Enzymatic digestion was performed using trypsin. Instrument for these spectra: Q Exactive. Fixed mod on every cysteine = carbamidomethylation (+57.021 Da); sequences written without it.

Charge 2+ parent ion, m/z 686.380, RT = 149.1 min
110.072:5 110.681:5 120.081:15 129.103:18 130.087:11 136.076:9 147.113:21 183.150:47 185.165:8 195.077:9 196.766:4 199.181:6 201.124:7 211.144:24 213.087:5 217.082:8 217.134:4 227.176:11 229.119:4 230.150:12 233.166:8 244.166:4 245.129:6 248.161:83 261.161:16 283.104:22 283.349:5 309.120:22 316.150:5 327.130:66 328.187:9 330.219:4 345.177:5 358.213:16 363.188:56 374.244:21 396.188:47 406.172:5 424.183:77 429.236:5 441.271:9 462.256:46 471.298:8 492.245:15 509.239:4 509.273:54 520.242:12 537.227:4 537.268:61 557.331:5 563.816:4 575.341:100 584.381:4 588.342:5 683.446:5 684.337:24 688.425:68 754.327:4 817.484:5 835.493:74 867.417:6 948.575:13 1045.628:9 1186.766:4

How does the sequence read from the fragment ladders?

With m/z 686.380 and charge 2+, the precursor has a neutral mass of 1370.745 Da.

The y series is read from the C-terminus and starts from water plus a proton (19.018):
y1 147.113: +128.095 = K
y2 248.161: +101.048 = T
y3 363.188: +115.027 = D
y4 462.256: +99.068 = V
y5 575.341: +113.085 = L/I
y6 688.425: +113.084 = L/I
y7 835.493: +147.068 = F
y8 948.575: +113.082 = L/I
y9 1045.628: +97.053 = P
Difference between MH+ and the last y ion: 326.12 = maybe Y + Y

Reading the b ions from the N-terminus, with a proton (1.007) as the start:
b2 213.087: +212.080 = a gap consistent with D + P
b3 327.130: +114.043 = N
b4 424.183: +97.053 = P
b5 537.268: +113.085 = L/I
b6 684.337: +147.069 = F

Putting the steps together: <212.080>NPLFLLVDTK. This is not a full sequence. L = Leu or Ile.

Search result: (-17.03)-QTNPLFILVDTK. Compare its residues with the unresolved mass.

Gap 212.080 -> (-17.03)-QT (212.080)
Its calculated mass is 1370.745 Da, and the precursor gives 1370.745.

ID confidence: confident, 99%
Ion assignments: imm. F 120.081 | y1-H2O 129.103 | y1-NH3 130.087 | y1 147.113 | internal-PL-CO 183.150 | b2-H2O 195.077 | internal-IL-CO 199.181 | internal-PL 211.144 | b2 213.087 | internal-DT 217.082 | internal-IL 227.176 | y2-H2O 230.150 | internal-LF-CO 233.166 | y2 248.161 | internal-LF 261.161 | b3-H2O 309.120 | internal-VDT 316.150 | b3 327.130 | internal-LVD 328.187 | y3-H2O 345.177 | internal-PLF 358.213 | y3 363.188 | internal-LFI 374.244 | a4 396.188 | b4-H2O 406.172 | b4 424.183 | internal-LVDT 429.236 | internal-ILVD 441.271 | y4 462.256 | internal-PLFI 471.298 | a5 509.273 | b5-NH3 520.242 | b5 537.268 | y5-H2O 557.331 | y5 575.341 | internal-PLFIL 584.381 | internal-PLFILV 683.446 | b6 684.337 | y6 688.425 | y7-H2O 817.484 | y7 835.493 | y8 948.575 | y9 1045.628